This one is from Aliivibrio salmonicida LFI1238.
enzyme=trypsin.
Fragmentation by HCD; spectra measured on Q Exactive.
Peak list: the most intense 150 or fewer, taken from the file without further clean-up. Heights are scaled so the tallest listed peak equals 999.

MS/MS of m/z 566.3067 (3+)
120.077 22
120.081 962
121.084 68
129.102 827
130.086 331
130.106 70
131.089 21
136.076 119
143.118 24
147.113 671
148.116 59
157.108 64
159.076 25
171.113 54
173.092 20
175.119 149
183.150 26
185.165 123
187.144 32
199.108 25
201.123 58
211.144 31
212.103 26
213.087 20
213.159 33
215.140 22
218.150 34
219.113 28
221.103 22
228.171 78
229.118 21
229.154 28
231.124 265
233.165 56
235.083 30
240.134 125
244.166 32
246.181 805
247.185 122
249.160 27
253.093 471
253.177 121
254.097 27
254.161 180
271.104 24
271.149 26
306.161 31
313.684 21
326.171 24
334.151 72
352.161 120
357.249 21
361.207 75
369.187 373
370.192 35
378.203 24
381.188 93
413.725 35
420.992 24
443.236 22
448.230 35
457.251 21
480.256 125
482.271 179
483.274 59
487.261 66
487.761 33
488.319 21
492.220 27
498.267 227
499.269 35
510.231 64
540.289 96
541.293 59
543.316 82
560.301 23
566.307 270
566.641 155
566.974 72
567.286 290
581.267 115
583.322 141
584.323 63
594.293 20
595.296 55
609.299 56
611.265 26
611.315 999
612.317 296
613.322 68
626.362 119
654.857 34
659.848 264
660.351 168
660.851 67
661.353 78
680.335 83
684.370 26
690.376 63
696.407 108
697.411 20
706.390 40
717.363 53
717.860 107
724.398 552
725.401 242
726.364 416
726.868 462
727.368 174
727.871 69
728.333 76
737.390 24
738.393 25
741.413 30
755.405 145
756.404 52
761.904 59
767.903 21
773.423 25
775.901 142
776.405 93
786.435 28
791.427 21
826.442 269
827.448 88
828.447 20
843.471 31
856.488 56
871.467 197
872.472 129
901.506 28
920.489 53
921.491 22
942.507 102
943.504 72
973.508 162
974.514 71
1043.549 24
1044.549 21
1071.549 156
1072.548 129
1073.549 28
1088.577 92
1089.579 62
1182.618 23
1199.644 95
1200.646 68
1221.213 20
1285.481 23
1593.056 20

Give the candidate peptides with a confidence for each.
  RPDLEIFAEKHDVK (high, 99%)

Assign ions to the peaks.
b5	611.315
immonium F	120.081
y1-H2O	129.102
y2	246.181
y1	147.113
b6	724.398
int(HD)	253.093
b12++ M+1	726.868
b12++	726.364
b3	369.187
y1-NH3	130.086
b5 M+1	612.317
prec+++	566.307
y7	826.442
b11-H2O++	659.848
b6 M+1	725.401
y4	498.267
b7	871.467
b2	254.161
b4	482.271
b12++ M+2	727.368
b11-H2O++ M+1	660.351
y8	973.508
b9	1071.549
prec+++ M+1	566.641
y6	755.405
b13++	775.901
a5	583.322
b7 M+1	872.472
b9 M+1	1072.548
y4-H2O	480.256
y2 M+1	247.185
b3-NH3	352.161
y5	626.362
a6	696.407
b12-NH3++	717.860
b8	942.507
b10	1199.644
int(KHD)	381.188
b13++ M+1	776.405
y7 M+1	827.448
b11-H2O++ M+3	661.353
y2-H2O	228.171
y3	361.207
b8 M+1	943.504
prec+++ M+2	566.974
y8 M+1	974.514
y1-H2O M+1	130.106
b12++ M+3	727.871
b5 M+2	613.322
immonium F M+1	121.084
b10 M+1	1200.646
b11-H2O++ M+2	660.851
y8++	487.261
int(EKHD)	510.231
a5 M+1	584.323
b4 M+1	483.274
y1 M+1	148.116
y13-H2O++	761.904
int(DL-CO)	201.123
b12-H2O++	717.363
y6 M+1	756.404
b6-H2O	706.390
b3 M+1	370.192
y4 M+1	499.269
y7++	413.725
y8++ M+1	487.761
b5++	306.161
a7	843.471
b9 M+2	1073.549
int(FA)	219.113
y2-NH3	229.154
int(HD) M+1	254.097
int(PDL)	326.171
y6++	378.203
y6-H2O	737.390
a9	1043.549
b10-NH3	1182.618
prec-H2O+++	560.301
y1-NH3 M+1	131.089
y5++	313.684
a9 M+1	1044.549
int(DL)	229.118
y7 M+2	828.447
b5-NH3	594.293
a6 M+1	697.411
int(PD)	213.087

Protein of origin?
3,4-dihydroxy-2-butanone 4-phosphate synthase (ribBA, B6EI98), residues 175 to 188.

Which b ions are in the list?
b2, b3, b4, b5, b6, b7, b8, b9, b10, b12 and b13.

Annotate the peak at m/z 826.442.
The peak at m/z 826.442 belongs to y7, i.e. the last 7 residues (AEKHDVK), charge 1+.